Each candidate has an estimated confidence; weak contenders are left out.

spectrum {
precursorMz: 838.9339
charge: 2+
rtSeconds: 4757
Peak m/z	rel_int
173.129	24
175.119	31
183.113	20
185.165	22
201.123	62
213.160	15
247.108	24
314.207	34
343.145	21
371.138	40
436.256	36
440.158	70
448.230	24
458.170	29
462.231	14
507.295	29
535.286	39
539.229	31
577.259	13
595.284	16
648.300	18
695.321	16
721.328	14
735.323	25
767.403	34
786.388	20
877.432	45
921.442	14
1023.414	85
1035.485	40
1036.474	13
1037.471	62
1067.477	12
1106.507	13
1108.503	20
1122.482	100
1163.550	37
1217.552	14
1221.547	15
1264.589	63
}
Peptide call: TVLVTGAGGSIGSELC[+57.0215]R - confident
Modifications: carbamidomethylation on C16; Matched intensity: 30%; Backbone bonds with an ion: 10 of 16; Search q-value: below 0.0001; Protein match: Polysaccharide biosynthesis protein CapD-type (Rmet_2723, Q1LJT0)
Fragment ions:
- y1+ +R, 175.12
- y3+ +LC[+57.0215], 448.23
- y6+ +GSE, 721.33
- y8+ +SI, 921.44
- y10+ +GG, 1035.49
- y11+ +A, 1106.51
- y12+ +G, 1163.55
- y13+ +T, 1264.59
- b2+ +TV, 201.12
- b3+ +L, 314.21
- b2-H2O+, 183.11
- a2+, 173.13

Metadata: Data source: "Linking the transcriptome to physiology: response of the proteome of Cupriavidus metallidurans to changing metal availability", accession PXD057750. The sample was sourced from Cupriavidus metallidurans CH34. The sample: medium: Tris-buffered mineral salt medium with sodium gluconate. Cleavage enzyme: trypsin. These are HCD spectra acquired on Orbitrap Exploris 480.